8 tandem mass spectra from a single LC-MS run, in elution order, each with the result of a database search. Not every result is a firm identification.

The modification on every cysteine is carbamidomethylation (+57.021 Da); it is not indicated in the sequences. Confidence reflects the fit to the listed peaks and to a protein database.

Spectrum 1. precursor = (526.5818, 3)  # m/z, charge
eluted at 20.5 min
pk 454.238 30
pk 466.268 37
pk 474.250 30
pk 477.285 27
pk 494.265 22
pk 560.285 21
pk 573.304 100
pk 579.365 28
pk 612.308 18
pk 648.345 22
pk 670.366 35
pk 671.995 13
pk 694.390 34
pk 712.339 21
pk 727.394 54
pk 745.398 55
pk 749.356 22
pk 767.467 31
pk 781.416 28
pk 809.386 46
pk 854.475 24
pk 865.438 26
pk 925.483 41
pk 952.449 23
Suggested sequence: RDS[Phospho]LTGSSDLYKR
Confidence in the match: 0.55
Competing matches: RDSLTGS[Phospho]SDLYKR (0.25); RDSLT[Phospho]GSSDLYKR (0.10); RDSLTGSS[Phospho]DLYKR (0.05)
Fragment matches, assuming the first:
y3+	466.268
y4+	579.365
y5+	694.390
y6+	781.416
y8+	925.483
b4-H3PO4+	454.238
b6-H3PO4+	612.308

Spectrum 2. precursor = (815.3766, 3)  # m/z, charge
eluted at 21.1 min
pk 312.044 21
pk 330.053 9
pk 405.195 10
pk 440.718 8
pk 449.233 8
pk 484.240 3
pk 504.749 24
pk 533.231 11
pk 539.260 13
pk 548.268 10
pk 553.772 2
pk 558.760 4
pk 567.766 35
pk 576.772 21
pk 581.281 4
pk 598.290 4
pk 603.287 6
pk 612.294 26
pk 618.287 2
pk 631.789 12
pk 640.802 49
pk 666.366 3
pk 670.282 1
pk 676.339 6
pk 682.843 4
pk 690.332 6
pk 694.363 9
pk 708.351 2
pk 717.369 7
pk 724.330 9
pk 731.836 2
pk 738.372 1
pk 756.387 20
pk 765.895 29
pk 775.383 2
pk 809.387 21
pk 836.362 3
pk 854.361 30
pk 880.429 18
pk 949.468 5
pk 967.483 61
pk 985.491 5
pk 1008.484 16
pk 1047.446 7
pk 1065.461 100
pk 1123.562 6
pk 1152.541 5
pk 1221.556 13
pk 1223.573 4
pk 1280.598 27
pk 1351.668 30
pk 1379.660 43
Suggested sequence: REHASIDAQSGAGVPNPSTSAS[Phospho]PK
Confidence in the match: 0.65
Competing matches: REHASIDAQSGAGVPNPSTS[Phospho]ASPK (0.20); REHASIDAQSGAGVPNPST[Phospho]SASPK (0.10)
Fragment matches, assuming the first:
y6+	670.282
y8+	854.361
y10+	1065.461
y10++	533.231
y12+	1221.556
b5+	581.281
b6+	694.363
b7+	809.387
b7++	405.195
b8+	880.429
b8++	440.718
b9+	1008.484
b9++	504.749
b10++	548.268
b11+	1152.541
b11++	576.772
b12+	1223.573
b12++	612.294
b13+	1280.598
b13++	640.802
b14+	1379.660
b14++	690.332
y8-H3PO4+	756.387
y8-H2O+	836.362
y10-H3PO4+	967.483
y10-H2O+	1047.446
y10-H3PO4++	484.240
y12-H3PO4+	1123.562
b6-H2O+	676.339
b10-H2O++	539.260
b11-H2O++	567.766
b12-H2O++	603.287
b13-H2O++	631.789
a6+	666.366
a14+	1351.668

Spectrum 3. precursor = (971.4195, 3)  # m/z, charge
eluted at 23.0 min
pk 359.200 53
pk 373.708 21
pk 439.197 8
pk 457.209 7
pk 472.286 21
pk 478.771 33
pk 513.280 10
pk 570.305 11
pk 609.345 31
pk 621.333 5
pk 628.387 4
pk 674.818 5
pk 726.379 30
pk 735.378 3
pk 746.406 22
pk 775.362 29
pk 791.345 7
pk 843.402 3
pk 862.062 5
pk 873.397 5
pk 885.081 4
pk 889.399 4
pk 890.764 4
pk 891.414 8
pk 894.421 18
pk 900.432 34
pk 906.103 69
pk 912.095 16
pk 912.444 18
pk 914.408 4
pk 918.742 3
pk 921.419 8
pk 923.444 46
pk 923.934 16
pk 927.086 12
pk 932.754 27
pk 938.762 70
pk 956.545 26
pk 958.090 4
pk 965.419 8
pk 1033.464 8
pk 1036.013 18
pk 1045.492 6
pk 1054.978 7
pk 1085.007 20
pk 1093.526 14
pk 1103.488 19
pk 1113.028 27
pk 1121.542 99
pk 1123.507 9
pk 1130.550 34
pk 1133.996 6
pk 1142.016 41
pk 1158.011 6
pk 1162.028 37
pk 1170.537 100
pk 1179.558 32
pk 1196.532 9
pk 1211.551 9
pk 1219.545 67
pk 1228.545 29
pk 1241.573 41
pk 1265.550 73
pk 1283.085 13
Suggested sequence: SGSGSVGNGSSRYS[Phospho]PSQNS[Phospho]PIHHIPSR
Confidence in the match: 0.90
Competing matches: SGSGSVGNGSSRYS[Phospho]PS[Phospho]QNSPIHHIPSR (0.05)
Fragment matches, assuming the first:
y3+	359.200
y4+	472.286
y5+	609.345
y6+	746.406
y6++	373.708
y8+	956.545
y8++	478.771
y13++	775.362
y19++	1133.996
y21++	1219.545
b12+	1033.464
b13+	1196.532
y9-H3PO4++	513.280
y10-H3PO4++	570.305
y11-NH3++	674.818
y13-H3PO4++	726.379
y15-H3PO4++	891.414
y19-H3PO4++	1085.007
y20-H3PO4++	1142.016
y21-H3PO4++	1170.537
b6-H2O+	457.209
b14-H3PO4+	1265.550
b22-H3PO4++	1103.488
b24-H3PO4++	1228.545
p-H3PO4+++	938.762
p-H2O+++	965.419

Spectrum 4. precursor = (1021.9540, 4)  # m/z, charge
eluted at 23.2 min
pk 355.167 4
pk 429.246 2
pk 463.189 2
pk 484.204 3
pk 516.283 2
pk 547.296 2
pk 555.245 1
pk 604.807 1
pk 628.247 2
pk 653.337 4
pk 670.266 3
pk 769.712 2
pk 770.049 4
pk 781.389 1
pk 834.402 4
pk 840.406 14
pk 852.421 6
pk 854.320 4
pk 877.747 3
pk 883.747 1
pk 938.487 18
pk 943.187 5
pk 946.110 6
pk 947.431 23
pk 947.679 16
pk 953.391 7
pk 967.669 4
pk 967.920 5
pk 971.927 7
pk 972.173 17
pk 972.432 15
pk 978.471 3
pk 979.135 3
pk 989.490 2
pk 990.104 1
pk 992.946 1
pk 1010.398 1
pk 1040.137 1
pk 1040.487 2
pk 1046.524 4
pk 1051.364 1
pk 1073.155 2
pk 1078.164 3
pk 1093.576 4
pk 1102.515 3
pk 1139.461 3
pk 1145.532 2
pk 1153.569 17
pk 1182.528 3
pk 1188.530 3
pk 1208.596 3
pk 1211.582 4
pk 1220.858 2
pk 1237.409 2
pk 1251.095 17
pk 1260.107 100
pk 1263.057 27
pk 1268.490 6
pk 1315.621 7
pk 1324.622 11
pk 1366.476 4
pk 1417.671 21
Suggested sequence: VT[Phospho]PQEEADSDVGEEPDSENTPQKADKDAGLAQHSGPQK
Confidence in the match: 0.60
Competing matches: VTPQEEADS[Phospho]DVGEEPDSENTPQKADKDAGLAQHSGPQK (0.25)
Fragment matches, assuming the first:
y4+	429.246
y5+	516.283
y6+	653.337
y7+	781.389
y8+	852.421
y11+	1093.576
y11++	547.296
y12+	1208.596
y12++	604.807
y18++	938.487
y22+++	769.712
y23++	1211.582
y24++	1260.107
y24+++	840.406
y25++	1324.622
y27++	1417.671
y28+++	978.471
y24-H2O++	1251.095
y25-H2O++	1315.621
int PQEE	484.204
int PQEEA	555.245
int PQEEAD	670.266
y22+++ M+1	770.049

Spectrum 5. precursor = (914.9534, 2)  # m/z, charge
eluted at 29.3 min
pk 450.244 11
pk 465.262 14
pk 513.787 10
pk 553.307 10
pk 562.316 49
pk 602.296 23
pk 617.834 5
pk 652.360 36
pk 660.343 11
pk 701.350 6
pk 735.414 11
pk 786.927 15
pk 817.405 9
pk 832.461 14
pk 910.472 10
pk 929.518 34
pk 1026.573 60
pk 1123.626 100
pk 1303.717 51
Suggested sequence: SAPTAPT[Phospho]PPPPPPPATPR
Confidence in the match: 0.90
Fragment matches:
y7+	735.414
y8+	832.461
y9+	929.518
y9++	465.262
y10+	1026.573
y10++	513.787
y11+	1123.626
y11++	562.316
y13++	701.350
y11-H2O++	553.307
y13-H3PO4+	1303.717
y13-H3PO4++	652.360
y16-H3PO4++	786.927

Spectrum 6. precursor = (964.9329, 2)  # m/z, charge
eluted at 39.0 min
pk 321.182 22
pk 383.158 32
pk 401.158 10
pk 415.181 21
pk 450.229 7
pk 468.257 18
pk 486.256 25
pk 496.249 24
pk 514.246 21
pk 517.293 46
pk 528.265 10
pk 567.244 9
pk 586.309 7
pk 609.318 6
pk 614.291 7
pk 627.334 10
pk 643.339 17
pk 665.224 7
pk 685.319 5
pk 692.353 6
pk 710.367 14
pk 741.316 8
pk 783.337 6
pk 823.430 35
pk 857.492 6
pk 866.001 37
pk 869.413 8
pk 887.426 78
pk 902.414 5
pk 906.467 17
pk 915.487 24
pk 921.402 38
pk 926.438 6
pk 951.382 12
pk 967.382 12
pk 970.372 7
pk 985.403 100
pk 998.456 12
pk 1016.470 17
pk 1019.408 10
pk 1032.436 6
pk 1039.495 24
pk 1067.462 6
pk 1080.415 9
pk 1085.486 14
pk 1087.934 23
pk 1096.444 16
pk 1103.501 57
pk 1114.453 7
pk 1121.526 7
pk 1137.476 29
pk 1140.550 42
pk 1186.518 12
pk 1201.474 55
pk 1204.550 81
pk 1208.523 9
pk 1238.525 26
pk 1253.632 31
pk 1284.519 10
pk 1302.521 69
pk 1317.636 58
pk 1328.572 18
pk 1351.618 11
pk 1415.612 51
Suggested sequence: EVDGLLTSEPM[Oxidation]GS[Phospho]PVSSK
Confidence in the match: 0.98
Fragment matches:
y5+	517.293
y7+	741.316
y9+	985.403
y10+	1114.453
y11+	1201.474
y12+	1302.521
y13+	1415.612
b5+	514.246
b6+	627.334
y6-H3PO4+	586.309
y7-H3PO4+	643.339
y9-H3PO4+	887.426
y9-CH4SO+	921.402
y9-H2O+	967.382
y10-H3PO4+	1016.470
y10-H2O+	1096.444
y11-H3PO4+	1103.501
y11-CH4SO+	1137.476
y12-H3PO4+	1204.550
y12-CH4SO+	1238.525
y12-H2O+	1284.519
y13-H3PO4+	1317.636
y13-CH4SO+	1351.618
b4-H2O+	383.158
b6-H2O+	609.318
b7-H2O+	710.367
b9-H2O+	926.438
a5+	486.256
int TSEP	415.181

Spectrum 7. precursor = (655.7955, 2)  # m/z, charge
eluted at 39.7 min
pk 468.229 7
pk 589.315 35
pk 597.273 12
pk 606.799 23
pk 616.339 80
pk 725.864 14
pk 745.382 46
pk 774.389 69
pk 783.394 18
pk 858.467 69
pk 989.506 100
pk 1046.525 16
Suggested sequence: S[Phospho]PGMLEPLGSSR
Confidence in the match: 0.90
Fragment matches:
y6+	616.339
y7+	745.382
y8+	858.467
y9+	989.506
y10+	1046.525
b5-H3PO4+	468.229
b6-H3PO4+	597.273
p-H3PO4++	606.799

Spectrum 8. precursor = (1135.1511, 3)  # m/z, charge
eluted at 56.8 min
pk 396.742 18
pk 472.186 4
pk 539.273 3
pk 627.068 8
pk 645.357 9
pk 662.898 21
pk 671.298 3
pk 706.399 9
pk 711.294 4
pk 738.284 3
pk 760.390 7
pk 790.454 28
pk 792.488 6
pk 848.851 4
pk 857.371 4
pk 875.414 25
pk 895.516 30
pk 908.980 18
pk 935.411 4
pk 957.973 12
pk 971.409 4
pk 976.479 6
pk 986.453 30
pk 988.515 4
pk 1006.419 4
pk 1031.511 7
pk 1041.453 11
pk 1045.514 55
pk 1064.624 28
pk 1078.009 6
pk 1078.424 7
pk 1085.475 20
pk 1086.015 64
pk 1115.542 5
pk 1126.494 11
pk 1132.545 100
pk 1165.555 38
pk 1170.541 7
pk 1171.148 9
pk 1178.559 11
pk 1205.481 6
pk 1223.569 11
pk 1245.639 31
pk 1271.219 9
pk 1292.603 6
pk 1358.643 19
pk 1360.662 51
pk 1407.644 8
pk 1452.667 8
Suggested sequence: ECISSQS[Phospho]SDPKDASGDGELDLSGIDDLEIDR
Confidence in the match: 0.30
Competing matches: ECIS[Phospho]SQSSDPKDASGDGELDLSGIDDLEIDR (0.20); ECISSQSS[Phospho]DPKDASGDGELDLSGIDDLEIDR (0.20); ECISS[Phospho]QSSDPKDASGDGELDLSGIDDLEIDR (0.20)
Fragment matches, assuming the first:
y5+	645.357
y6+	760.390
y7+	875.414
y9+	1045.514
y10+	1132.545
y11+	1245.639
y12+	1360.662
y22++	1165.555
y10-NH3+	1115.542
y19-H2O++	986.453
b4-H2O+	472.186

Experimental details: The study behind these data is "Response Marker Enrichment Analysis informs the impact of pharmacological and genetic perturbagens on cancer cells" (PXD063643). The sample material stems from Homo sapiens. Recorded for this sample: strain: P31/FUJ; material: acute myeloid leukaemia cell line cells; health: acute myeloid leukaemia; treatment: cytarabine; dose: 2 µM; time: 2 h; extract: phosphopeptide enrichment (TiO2). Proteins were subjected to digestion with trypsin. The data come from Q Exactive.